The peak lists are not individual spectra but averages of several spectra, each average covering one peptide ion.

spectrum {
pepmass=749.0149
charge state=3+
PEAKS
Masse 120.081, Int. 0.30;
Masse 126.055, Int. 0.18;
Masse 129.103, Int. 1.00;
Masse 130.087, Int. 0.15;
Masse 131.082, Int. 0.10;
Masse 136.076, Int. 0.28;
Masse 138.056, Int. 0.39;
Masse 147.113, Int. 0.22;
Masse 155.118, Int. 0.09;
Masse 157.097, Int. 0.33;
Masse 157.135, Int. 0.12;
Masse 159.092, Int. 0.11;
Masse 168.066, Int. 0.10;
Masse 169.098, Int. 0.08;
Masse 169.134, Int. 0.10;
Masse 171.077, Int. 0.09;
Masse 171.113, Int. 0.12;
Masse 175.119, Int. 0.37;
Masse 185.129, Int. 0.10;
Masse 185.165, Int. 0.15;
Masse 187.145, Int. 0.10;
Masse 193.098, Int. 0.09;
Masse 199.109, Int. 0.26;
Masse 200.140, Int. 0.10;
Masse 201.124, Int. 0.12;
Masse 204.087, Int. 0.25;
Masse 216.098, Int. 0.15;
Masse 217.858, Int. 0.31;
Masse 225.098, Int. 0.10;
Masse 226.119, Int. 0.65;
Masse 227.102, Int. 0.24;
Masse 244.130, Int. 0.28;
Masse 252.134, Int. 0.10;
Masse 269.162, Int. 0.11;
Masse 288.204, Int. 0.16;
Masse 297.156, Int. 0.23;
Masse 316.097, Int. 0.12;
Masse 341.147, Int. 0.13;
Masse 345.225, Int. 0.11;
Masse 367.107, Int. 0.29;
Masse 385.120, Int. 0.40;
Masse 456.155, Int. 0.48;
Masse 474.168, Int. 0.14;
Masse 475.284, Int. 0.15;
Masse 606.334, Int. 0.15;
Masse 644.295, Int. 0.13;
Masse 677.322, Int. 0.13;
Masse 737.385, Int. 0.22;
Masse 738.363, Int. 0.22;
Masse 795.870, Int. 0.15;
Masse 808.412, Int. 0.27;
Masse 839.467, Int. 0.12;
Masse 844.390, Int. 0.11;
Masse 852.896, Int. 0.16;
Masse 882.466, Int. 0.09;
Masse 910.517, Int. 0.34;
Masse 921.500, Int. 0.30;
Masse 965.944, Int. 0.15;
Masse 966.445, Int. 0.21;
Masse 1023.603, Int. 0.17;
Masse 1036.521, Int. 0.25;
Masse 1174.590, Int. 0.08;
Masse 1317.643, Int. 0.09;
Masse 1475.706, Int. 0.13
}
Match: GVSAPENN[Deamidated]GTGSHDLAMNFGIR - 0.95
Modified residues: deamidation on N8
Monoisotopic mass: 2244.0229 Da
Share of listed intensity explained: 55%
Bonds covered: 15 of 21
Protein match: Fe(3+) dicitrate transport protein FecA (fecA, P13036)
Location: 162-183
Protein's organism: Escherichia coli
Order not fixed by the main ion series: G1-V2, P5-E6, G9-T10, G11-H13, N18-F19
Fragment matches:
120.081	F immonium
129.103	a2
157.097	b2
157.135	internal-LA-CO
169.098	internal-AP
171.113	internal-GI
175.119	y1
185.129	internal-LA
199.109	internal-PE-CO
216.098	internal-GTG
225.098	internal-SH
226.119	b3-H2O
227.102	internal-PE
244.130	b3
288.204	y2
297.156	b4-H2O
341.147	internal-PEN
345.225	y3
606.334	y5
737.385	y6
738.363	y14++
795.870	y15++
808.412	y7
844.390	y16-NH3++
852.896	y16++
921.500	y8
965.944	y18++
966.445	y18++ 13C
1036.521	y9
1317.643	y12
1475.706	y14

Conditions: In terms of species, the sample is from Escherichia coli. Ions fragmented via HCD.